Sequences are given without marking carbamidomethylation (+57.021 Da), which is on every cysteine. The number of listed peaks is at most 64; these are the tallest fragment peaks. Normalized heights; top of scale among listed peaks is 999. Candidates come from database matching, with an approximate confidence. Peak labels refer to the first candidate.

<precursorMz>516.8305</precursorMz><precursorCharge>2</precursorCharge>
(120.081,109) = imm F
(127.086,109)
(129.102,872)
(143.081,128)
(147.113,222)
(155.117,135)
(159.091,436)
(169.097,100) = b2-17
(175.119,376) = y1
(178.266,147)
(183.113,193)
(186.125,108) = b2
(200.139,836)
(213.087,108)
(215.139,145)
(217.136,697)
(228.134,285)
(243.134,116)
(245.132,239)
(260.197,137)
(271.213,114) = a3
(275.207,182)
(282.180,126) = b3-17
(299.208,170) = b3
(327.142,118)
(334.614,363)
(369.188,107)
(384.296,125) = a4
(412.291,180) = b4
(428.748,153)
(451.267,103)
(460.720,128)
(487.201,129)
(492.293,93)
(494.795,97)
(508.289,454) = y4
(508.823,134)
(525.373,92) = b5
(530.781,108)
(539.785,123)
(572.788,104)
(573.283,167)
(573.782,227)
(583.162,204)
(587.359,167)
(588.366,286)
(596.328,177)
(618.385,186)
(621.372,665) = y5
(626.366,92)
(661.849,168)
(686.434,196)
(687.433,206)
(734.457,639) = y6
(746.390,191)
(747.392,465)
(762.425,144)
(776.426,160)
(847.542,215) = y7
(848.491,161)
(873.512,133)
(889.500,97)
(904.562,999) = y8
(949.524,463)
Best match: KGIILFVSR
Reliability: near certain, 99%
Modifications: none
Monoisotopic mass: 1031.6492 Da
Protein: Small ribosomal subunit protein uS2m (Mrps2, Q924T2)
Residues: 136-144
Taxon: Mus musculus
Order taken from the database: F6-S8

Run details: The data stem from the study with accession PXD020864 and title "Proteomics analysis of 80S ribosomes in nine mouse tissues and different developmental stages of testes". This sample is of Mus musculus origin. Recorded for this sample: material: kidney; time: adult; extract: 80S ribosome (monosome) proteins. The proteins underwent trypsin digestion. Acquisition details: instrument Orbitrap Fusion Lumos, fragmentation HCD.